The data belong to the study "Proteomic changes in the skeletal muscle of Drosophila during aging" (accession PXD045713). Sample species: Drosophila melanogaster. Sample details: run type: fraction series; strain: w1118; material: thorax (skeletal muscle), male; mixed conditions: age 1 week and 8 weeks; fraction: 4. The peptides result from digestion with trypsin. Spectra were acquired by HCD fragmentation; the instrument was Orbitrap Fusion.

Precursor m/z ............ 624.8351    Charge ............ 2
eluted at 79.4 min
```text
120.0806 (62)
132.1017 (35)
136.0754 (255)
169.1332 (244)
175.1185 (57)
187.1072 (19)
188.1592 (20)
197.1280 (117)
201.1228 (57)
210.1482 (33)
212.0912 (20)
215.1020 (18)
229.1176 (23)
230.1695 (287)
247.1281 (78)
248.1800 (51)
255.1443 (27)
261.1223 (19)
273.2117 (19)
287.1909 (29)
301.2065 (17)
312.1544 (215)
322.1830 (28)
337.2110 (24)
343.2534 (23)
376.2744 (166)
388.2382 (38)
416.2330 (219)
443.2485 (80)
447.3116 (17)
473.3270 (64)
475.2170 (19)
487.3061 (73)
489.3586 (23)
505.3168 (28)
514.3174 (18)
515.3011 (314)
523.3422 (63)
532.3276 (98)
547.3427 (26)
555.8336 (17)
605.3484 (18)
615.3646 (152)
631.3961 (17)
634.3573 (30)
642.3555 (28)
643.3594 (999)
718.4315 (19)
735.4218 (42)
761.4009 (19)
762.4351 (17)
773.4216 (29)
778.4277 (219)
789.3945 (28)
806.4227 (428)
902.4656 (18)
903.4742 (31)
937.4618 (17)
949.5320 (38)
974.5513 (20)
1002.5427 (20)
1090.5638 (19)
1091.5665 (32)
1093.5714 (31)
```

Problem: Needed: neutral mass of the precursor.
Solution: 1247.656 Da, the result of (m/z minus 1.00728) times 2.

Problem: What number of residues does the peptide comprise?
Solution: A total of 9 residues.

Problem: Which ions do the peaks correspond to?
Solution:
132.10,y1 +L
247.13,y2 +D
443.25,y4 +PV
287.19,b1 +(tmt)-G
416.23,b2 +E
515.30,b3 +V
643.36,b4 +Q
806.42,b5 +Y
903.47,b6 +P
1002.54,b7 +V
229.12,y2-H2O
789.39,b5-NH3
388.24,a2
487.31,a3
615.36,a4
778.43,a5
974.55,a7
169.13,int(PV-CO)
187.11,int(VD-CO)
197.13,int(PV)
215.10,int(VD)
261.12,int(YP)
312.15,int(PVD)
475.22,int(YPVD)
136.08,Y immonium
230.17,tag ion

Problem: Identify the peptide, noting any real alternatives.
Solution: (tmt)-GEVQYPVDL
Chance of being right: 99%

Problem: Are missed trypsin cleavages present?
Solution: Missed sites: 0.